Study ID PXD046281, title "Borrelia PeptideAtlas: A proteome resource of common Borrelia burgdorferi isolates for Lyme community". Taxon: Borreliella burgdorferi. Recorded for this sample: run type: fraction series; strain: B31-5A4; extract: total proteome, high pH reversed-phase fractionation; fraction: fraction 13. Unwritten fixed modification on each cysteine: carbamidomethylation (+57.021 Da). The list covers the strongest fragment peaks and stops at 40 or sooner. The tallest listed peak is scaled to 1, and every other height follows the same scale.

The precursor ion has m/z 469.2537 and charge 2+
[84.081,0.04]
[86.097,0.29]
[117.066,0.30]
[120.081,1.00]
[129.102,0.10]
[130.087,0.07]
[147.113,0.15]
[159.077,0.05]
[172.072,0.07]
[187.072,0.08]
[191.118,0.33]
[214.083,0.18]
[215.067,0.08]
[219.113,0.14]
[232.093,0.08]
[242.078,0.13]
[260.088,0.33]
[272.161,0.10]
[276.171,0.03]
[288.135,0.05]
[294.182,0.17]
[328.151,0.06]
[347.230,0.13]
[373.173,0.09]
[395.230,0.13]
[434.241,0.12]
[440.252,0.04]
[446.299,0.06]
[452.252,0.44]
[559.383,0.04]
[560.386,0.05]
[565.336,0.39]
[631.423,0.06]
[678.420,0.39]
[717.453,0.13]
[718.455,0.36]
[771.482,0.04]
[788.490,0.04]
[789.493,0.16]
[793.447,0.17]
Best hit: unidentified
Neutral mass: 936.493 Da